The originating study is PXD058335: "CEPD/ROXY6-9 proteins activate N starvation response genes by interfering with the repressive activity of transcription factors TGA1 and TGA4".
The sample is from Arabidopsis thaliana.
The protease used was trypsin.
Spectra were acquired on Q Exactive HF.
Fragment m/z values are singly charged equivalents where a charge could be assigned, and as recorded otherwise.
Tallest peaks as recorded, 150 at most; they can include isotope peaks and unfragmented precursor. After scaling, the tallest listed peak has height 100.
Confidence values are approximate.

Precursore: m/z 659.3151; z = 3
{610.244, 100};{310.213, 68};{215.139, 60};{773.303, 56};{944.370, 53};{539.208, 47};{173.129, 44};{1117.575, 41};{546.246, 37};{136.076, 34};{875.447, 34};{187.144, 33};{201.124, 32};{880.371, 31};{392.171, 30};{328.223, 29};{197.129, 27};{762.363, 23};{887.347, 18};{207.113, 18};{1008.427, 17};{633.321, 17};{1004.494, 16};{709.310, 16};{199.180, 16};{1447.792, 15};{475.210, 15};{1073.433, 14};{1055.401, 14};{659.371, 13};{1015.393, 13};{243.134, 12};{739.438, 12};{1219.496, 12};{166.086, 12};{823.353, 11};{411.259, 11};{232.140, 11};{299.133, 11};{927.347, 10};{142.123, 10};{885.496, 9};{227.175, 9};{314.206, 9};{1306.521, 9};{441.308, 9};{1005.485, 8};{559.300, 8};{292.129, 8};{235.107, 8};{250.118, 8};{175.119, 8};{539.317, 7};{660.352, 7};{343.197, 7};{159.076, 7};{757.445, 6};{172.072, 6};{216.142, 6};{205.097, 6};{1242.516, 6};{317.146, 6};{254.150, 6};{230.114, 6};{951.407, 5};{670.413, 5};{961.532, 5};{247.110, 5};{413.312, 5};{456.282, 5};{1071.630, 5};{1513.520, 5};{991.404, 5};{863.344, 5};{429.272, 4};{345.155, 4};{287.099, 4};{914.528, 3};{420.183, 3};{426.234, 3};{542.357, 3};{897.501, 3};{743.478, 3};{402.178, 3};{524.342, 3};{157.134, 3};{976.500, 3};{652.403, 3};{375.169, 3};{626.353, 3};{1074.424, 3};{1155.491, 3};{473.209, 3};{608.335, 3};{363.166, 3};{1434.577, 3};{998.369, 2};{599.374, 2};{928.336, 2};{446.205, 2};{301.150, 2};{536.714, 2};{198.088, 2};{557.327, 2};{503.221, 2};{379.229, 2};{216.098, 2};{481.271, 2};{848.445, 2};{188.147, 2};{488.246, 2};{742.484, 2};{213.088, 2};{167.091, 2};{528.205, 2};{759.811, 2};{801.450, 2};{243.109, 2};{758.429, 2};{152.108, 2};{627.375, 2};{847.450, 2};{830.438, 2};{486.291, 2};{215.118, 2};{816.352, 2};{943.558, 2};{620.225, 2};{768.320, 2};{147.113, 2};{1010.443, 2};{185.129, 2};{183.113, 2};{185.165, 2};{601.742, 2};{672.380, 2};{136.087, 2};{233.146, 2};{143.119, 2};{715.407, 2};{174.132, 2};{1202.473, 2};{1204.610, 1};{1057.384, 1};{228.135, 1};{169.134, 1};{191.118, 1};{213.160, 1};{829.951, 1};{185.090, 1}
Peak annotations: 175.119 y1 +R; 232.140 y2 +G; 392.171 y3 +C[Carbamidomethyl]; 539.208 y4 +M[Oxidation]; 610.244 y5 +A; 773.303 y6 +Y; 887.347 y7 +N; 944.370 y8 +G; 1015.393 y9 +A; 536.714 y10++ +G; 1219.496 y11 +F; 1306.521 y12 +S; 1434.577 y14 +GA; 768.320 y15++ +T; 215.139 b2 +IT; 328.223 b3 +I; 441.308 b4 +I; 542.357 b5 +T; 599.374 b6 +G; 670.413 b7 +A; 757.445 b8 +S; 961.532 b10 +FG; 215.118 y2-NH3; 475.210 y4-CH4SO; 546.246 y5-CH4SO; 709.310 y6-CH4SO; 823.353 y7-CH4SO; 880.371 y8-CH4SO; 927.347 y8-NH3; 951.407 y9-CH4SO; 998.369 y9-NH3; 1008.427 y10-CH4SO; 1055.401 y10-NH3; 528.205 y10-NH3++; 1155.491 y11-CH4SO; 1202.473 y11-NH3; 601.742 y11-NH3++; 759.811 y15-NH3++; 816.352 y16-NH3++; 197.129 b2-H2O; 310.213 b3-H2O; 524.342 b5-H2O; 652.403 b7-H2O; 739.438 b8-H2O; 187.144 a2; 413.312 a4; 159.076 int(TG); 172.072 int(GN); 198.088 int(GAS-H2O); 199.180 int(II-CO); 205.097 int(FG); 207.113 int(SF-CO); 216.098 int(GAS); 227.175 int(II); 230.114 int(TGA); 235.107 int(SF); 243.109 int(AGN); 292.129 int(SFG); 317.146 int(TGAS); 343.197 int(ITGA); 363.166 int(GASF); 429.272 int(TIIT); 136.076 immonium Y; 188.147 a2 13C; 216.142 b2 13C; 233.146 y2 13C
Matches: {"ITIITGASFGAGNYAM[Oxidation]C[Carbamidomethyl]GR": 0.99}
Formula: C84H134N24O27S2 | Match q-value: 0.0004 | Observed mass: 1974.923 Da | Stretches of unproven order: I1-T2